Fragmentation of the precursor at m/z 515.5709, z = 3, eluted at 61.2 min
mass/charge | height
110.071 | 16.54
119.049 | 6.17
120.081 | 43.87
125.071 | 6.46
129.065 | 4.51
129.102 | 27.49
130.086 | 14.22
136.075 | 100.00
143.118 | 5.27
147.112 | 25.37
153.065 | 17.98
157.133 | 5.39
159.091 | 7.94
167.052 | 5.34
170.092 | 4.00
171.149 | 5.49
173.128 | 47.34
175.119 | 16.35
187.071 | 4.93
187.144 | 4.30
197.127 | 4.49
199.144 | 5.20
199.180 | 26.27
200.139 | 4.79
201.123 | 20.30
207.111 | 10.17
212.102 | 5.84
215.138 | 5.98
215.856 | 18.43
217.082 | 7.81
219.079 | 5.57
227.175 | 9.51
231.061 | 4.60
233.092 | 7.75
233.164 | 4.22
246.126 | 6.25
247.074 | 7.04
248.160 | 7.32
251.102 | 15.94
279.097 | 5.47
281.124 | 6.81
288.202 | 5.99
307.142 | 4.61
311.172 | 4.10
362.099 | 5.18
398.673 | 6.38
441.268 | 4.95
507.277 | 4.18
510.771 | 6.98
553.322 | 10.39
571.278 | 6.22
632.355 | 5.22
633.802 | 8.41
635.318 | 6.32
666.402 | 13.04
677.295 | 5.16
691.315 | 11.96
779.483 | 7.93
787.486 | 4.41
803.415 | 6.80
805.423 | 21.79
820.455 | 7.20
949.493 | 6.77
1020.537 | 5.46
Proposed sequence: YDDMAEAMKEITK, probability 99%
Modifications: none
Theoretical neutral mass: 1543.6898 Da
Share of listed intensity explained: 34%
Backbone bonds with an ion: 7 of 12
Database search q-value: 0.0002
Precursor neutral mass: 1543.691 Da
Order not fixed by the main ion series: D3-M4, A7-I11
Assigned peaks: 129.102 = y1-H2O, 130.086 = y1-NH3, 136.075 = imm Y, 147.112 = y1, 248.160 = y2, 251.102 = a2, 279.097 = b2, 362.099 = internal DDM, 510.771 = y9++, 633.802 = y11++, 691.315 = y12++, 820.455 = y7, 949.493 = y8, 1020.537 = y9

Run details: The enzyme used for digestion was trypsin. Fragmentation was carried out by HCD, with Q Exactive HF-X as the instrument.